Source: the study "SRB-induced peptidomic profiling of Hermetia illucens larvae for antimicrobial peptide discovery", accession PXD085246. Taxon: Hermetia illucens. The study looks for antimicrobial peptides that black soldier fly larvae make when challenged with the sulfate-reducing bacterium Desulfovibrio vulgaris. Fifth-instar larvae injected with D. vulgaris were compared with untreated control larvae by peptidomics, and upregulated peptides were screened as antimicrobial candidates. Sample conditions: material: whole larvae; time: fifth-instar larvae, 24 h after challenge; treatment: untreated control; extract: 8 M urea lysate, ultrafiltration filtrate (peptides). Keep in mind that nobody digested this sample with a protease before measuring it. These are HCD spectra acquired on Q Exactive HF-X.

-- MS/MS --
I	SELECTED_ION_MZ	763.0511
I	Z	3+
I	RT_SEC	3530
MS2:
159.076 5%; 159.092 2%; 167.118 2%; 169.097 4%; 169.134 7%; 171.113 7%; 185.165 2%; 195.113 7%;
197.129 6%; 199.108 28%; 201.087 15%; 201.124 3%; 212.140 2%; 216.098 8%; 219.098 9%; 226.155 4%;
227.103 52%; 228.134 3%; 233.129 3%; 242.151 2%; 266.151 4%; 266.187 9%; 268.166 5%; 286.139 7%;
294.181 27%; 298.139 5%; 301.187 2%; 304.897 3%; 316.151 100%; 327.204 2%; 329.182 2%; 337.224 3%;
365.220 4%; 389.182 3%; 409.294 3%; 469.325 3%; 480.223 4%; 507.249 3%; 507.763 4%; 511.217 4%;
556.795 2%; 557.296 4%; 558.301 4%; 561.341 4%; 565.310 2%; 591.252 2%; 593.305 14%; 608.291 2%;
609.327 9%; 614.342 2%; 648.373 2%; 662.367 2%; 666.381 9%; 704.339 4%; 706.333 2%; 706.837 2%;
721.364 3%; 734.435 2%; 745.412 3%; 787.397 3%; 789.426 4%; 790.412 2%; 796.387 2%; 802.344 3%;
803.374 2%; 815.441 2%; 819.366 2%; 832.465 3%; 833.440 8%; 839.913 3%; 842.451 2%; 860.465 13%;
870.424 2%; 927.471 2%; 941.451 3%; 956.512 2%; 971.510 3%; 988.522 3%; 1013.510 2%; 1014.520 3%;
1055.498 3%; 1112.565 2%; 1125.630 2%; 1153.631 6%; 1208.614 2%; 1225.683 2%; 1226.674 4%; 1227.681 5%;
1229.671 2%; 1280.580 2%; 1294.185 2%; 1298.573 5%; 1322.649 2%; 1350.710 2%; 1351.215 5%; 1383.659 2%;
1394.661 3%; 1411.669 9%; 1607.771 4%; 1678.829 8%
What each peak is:
b2	171.113
y2-H2O	201.087
y2	219.098
internal-APP	266.151
internal-PVA	268.166
b3	286.139
internal-PPV	294.181
y3-H2O	298.139
y3	316.151
internal-PVAP	365.220
internal-YQP	389.182
internal-PTGSH	480.223
b6-NH3	511.217
internal-PVAPPV	561.341
internal-PTGSHI	593.305
y6	609.327
b14^2	706.333
b14^2 isotope	706.837
y16-NH3^2	790.412
b8-NH3	802.344
b8	819.366
b17^2	839.913
b13-H2O	1280.580
b13	1298.573
a14	1383.659
b14	1411.669
b16	1607.771
b17	1678.829
Hits:
1. VADANGYQPTGSHIPVAPPVPEA (prob. 0.90)
Elemental formula: C102H155N27O33
Calculated mass: 2286.1281 Da
Mass error: +1.5 ppm
Explained intensity: 45%
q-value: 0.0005
Protein's organism: Hermetia illucens